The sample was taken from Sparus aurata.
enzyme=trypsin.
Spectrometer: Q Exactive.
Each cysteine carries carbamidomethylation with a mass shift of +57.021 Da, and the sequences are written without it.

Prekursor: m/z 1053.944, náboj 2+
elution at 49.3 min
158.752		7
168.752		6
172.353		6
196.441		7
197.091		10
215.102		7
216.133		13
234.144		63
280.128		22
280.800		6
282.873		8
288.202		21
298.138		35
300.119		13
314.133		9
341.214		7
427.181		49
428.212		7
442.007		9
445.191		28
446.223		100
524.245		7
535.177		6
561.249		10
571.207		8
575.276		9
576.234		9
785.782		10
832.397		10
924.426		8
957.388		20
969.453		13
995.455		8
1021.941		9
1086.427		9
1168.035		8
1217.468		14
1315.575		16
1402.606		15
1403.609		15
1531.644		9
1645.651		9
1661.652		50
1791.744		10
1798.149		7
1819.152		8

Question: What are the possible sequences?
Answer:
1. [Acetyl]-ATTEMESGSSDHGTLDPDSK, probability 99%

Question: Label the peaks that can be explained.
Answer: y2 at 234.144; y4 at 446.223; y5 at 561.249; y8 at 832.397; y9 at 969.453; y13 at 1315.575; y14 at 1402.606; y15 at 1531.644; y17 at 1791.744; b2 at 215.102; b4 at 445.191; b5 at 576.234; b16 at 1661.652; y2-18 at 216.133; y4-18 at 428.212; y16-17 at 1645.651; b2-18 at 197.091; b3-18 at 298.138; b4-18 at 427.181; int PDS at 300.119; y14 13C at 1403.609

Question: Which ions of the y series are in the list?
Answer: y2, y4, y5, y8, y9, y13, y14, y15 and y17.

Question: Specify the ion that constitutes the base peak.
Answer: At m/z 446.223: y4, corresponding to the last 4 residues (PDSK), charge 1+.